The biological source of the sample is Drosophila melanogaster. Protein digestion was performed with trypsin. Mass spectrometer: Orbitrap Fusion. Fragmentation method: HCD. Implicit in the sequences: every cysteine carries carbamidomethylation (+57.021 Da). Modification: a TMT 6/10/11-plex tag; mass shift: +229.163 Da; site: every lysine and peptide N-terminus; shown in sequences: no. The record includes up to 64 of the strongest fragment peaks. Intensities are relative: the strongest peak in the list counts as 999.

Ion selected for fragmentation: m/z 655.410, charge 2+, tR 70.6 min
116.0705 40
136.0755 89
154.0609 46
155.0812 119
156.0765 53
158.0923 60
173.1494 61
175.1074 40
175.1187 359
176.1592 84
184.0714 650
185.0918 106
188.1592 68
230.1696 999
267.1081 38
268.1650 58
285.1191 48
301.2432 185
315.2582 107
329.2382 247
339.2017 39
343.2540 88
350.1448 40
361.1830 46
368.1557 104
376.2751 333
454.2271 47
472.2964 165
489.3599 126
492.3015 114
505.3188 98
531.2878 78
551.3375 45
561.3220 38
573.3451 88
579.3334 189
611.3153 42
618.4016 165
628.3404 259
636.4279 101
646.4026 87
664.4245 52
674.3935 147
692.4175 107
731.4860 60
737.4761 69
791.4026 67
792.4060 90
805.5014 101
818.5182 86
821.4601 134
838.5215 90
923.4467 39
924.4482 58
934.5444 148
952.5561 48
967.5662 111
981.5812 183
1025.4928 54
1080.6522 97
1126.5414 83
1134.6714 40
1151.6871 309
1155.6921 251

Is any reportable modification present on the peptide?
No.

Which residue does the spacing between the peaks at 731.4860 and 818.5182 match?
A difference of 87.0322 is observed; it matches serine (S), residue mass 87.0320.

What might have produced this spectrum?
{"VYSILEK": "99%"}

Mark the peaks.
230.1696 = intact tag | 376.2751 = y1 | 329.2382 = b1 | 579.3334 = b3 | 301.2432 = a1 | 981.5812 = y6 | 618.4016 = y3 | 934.5444 = b6 | 492.3015 = b2 | 692.4175 = b4 | 805.5014 = b5 | 505.3188 = y2 | 136.0755 = imm(Y) | 646.4026 = parent-H2O^2+ | 818.5182 = y5 | 731.4860 = y4 | 664.4245 = a4 | 551.3375 = a3 | 561.3220 = b3-H2O

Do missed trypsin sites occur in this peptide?
No missed sites.

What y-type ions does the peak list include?
y1, y2, y3, y4, y5 and y6.

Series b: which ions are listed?
b1, b2, b3, b4, b5 and b6.

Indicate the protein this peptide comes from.
QKR58E-1 (qkr58E-1, O44435), residues 265 to 271.